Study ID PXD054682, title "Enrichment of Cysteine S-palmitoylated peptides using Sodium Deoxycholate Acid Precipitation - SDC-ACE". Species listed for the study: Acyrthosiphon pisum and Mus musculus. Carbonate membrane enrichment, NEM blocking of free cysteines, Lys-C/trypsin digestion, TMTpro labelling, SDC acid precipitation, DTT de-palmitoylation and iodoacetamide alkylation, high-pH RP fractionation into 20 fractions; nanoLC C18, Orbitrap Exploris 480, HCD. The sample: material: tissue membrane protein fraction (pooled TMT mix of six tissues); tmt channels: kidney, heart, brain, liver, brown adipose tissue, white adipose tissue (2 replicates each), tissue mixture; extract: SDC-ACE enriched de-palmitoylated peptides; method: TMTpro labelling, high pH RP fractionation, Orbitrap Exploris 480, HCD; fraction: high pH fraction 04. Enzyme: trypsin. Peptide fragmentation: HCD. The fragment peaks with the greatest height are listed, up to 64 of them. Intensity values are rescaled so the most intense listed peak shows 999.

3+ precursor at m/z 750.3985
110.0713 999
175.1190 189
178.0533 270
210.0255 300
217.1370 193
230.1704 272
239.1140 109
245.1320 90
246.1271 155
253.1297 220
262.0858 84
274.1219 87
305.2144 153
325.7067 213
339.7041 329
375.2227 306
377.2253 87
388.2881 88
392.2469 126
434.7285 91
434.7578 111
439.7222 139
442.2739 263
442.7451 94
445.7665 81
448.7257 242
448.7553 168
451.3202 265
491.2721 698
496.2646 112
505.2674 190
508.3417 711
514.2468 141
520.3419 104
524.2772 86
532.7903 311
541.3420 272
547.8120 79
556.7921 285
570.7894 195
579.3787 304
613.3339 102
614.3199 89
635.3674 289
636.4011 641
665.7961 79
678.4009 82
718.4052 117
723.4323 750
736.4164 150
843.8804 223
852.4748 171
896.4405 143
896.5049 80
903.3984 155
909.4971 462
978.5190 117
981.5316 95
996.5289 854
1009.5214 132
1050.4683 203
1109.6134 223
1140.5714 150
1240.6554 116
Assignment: SK(+304.21)DTC(+57.02)IMISGESGAGK(+304.21)
Assignment confidence: probable, 90%
Could also be: K(+304.21)SDTC(+57.02)IMISGESGAGK(+304.21) (unlikely, 5%)
The peaks leave doubt about the order of one residue pair.
Modified residues: a TMTpro tag on K2, carbamidomethylation on C5 and a TMTpro tag on K16
Chemical formula: C81[13C]14H163N21[15N]4O32S2
Monoisotopic mass: 2248.1688 Da
Bond coverage: 14 of 15
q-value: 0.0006
Observed mass: 2248.174 Da
Marked peaks (best match):
110.0713 999 none
175.1190 189 none
178.0533 270 none
210.0255 300 none
217.1370 193 int. IM-CO
230.1704 272 none
239.1140 109 none
245.1320 90 int. IM
246.1271 155 int. C(+57.02)I-CO
253.1297 220 none
262.0858 84 int. TC(+57.02)
274.1219 87 int. C(+57.02)I
305.2144 153 cleaved tag
325.7067 213 none
339.7041 329 none
375.2227 306 none
377.2253 87 none
388.2881 88 none
392.2469 126 none
434.7285 91 none
434.7578 111 none
439.7222 139 b(5)-H2O 2+
442.2739 263 none
442.7451 94 none
445.7665 81 none
448.7257 242 b(5) 2+
448.7553 168 none
451.3202 265 y(1)
491.2721 698 none
496.2646 112 b(6)-H2O 2+
505.2674 190 b(6) 2+
508.3417 711 y(2)
514.2468 141 none
520.3419 104 b(2)
524.2772 86 none
532.7903 311 none
541.3420 272 none
547.8120 79 none
556.7921 285 none
570.7894 195 b(7) 2+
579.3787 304 y(3)
613.3339 102 none
614.3199 89 none
635.3674 289 b(3)
636.4011 641 y(4)
665.7961 79 none
678.4009 82 none
718.4052 117 b(4)-H2O
723.4323 750 y(5)
736.4164 150 b(4)
843.8804 223 none
852.4748 171 y(6)
896.4405 143 b(5)
896.5049 80 none
903.3984 155 none
909.4971 462 y(7)
978.5190 117 y(8)-H2O
981.5316 95 none
996.5289 854 y(8)
1009.5214 132 none
1050.4683 203 none
1109.6134 223 y(9)
1140.5714 150 b(7)
1240.6554 116 y(10)